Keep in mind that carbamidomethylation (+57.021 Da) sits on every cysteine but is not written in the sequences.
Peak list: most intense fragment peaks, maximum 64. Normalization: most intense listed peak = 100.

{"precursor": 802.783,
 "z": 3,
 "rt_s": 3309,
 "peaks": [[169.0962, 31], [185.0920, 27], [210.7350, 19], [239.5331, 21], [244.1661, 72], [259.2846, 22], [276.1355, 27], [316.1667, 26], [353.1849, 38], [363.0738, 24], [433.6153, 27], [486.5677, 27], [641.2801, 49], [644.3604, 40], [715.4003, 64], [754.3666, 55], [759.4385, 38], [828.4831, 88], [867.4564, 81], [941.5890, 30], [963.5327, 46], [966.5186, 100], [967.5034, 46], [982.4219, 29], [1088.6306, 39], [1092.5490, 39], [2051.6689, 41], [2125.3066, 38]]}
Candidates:
  DPGELELIVPSPAFILAAESLPK 90%
Intensity explained: 60% | Backbone bonds with an ion: 9 of 22 | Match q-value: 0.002 | Neutral mass: 2405.327 Da | Order not shown by the fragments: D1-E6, P10-A13, F14-I15, A18-L21, P22-K23
Annotation: internal PA = 169.0962, a2 = 185.0920, y2 = 244.1661, internal PAF = 316.1667, internal PSPA = 353.1849, b6 = 641.2801, y6 = 644.3604, y7 = 715.4003, b7 = 754.3666, y8 = 828.4831, b8 = 867.4564, b9 = 966.5186, y10 = 1088.6306

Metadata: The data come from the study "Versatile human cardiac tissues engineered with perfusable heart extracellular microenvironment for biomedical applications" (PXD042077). Sample origin: Sus scrofa domesticus. Decellularized porcine heart extracellular matrix (HEM) hydrogel, used as a scaffold for engineered human cardiac tissues, was profiled by bottom-up proteomics. The design tests reproducibility across production batches from one donor (A#1–A#3) and across different donor hearts (A, B, C). Sample details: material: decellularized heart extracellular matrix hydrogel. Proteolysis was carried out with trypsin. The instrument in this experiment was Q Exactive HF; ions were fragmented by HCD.